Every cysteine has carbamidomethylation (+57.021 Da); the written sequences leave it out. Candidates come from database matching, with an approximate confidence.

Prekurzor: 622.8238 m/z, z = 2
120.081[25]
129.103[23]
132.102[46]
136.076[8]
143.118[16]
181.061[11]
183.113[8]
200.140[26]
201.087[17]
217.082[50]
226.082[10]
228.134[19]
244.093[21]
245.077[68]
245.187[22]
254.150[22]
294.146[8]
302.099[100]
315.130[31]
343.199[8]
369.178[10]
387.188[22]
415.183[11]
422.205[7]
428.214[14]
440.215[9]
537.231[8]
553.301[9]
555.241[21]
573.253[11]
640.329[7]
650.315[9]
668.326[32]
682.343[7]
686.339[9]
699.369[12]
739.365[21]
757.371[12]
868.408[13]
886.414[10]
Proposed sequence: DEGIGTLAENLL (confidence 99%)
Modifications: none | Theoretical neutral mass: 1243.6296 Da | Intensity explained: 75% | Precursor neutral mass: 1243.633 Da | Specificity: one end was not made by the enzyme | Stretches of unproven order: D1-E2, G5-T6
Ions assigned: y1 132.102; internal NL-CO 200.140; internal AE 201.087; a2 217.082; internal EN-H2O 226.082; internal NL 228.134; internal EN 244.093; b2 245.077; y2 245.187; b3 302.099; internal AEN 315.130; internal GTLA 343.199; a4 387.188; b4 415.183; internal LAEN 428.214; b6-H2O 555.241; b6 573.253; b7-H2O 668.326; b7 686.339; b8-H2O 739.365; b8 757.371; b9-H2O 868.408; b9 886.414

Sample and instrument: Enzymatic digestion was performed using Asp-N. Fragment spectra were generated by HCD and measured on Orbitrap Exploris 480.